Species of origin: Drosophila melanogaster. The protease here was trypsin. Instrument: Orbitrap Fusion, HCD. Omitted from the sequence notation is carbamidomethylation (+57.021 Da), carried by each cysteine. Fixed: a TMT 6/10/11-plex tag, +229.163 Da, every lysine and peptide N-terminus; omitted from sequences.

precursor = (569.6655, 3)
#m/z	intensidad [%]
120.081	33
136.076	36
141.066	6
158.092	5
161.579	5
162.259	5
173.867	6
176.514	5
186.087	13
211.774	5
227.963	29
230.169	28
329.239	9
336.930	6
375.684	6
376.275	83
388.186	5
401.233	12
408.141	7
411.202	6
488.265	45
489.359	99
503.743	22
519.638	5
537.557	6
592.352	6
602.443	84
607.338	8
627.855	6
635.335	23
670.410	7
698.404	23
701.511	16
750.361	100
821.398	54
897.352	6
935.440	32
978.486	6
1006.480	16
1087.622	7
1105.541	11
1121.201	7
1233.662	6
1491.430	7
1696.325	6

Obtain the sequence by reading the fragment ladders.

The precursor m/z of 569.6655 at charge 3+ translates to a neutral mass of 1705.975 Da.

For the y series, read from the C-terminus and start from water plus a proton (19.018):
y1 376.275: +357.257 = K(+229.16)
y2 489.359: +113.084 = L/I
y3 602.443: +113.084 = L/I
y4 701.511: +99.068 = V
From the last y ion to the whole peptide (MH+): 1005.47 = a gap, left open

Reading the b ions from the N-terminus, with a proton (1.007) as the start:
b2 401.233: +400.226 = a gap that may be G + N, after taking off the terminal +229.16 (this step gives no order)
b3 488.265: +87.032 = S
b4 635.335: +147.070 = F
b5 750.361: +115.026 = D
b6 821.398: +71.037 = A
b7 935.440: +114.042 = N
b8 1006.480: +71.040 = A
b9 1105.541: +99.061 = V
The whole peptide (MH+ - H2O) lies 583.43 above the last b ion, matching a gap, left open

Putting the steps together: [400.226]SFDANAVLLK. This is not a full sequence. Each L may be isoleucine.

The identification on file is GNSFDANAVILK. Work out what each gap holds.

Gap 400.226 -> [+229.1629]-GN (400.227)
The whole peptide comes to 1705.977 Da, against 1705.975 measured.

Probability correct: 0.99
Peak assignments: 376.275 is y1; 489.359 is y2; 602.443 is y3; 701.511 is y4; 401.233 is b2; 488.265 is b3; 635.335 is b4; 750.361 is b5; 821.398 is b6; 935.440 is b7; 1006.480 is b8; 1105.541 is b9; 607.338 is a4; 978.486 is a8; 158.092 is internal AN-CO; 186.087 is internal AN; 120.081 is imm F; 230.169 is intact tag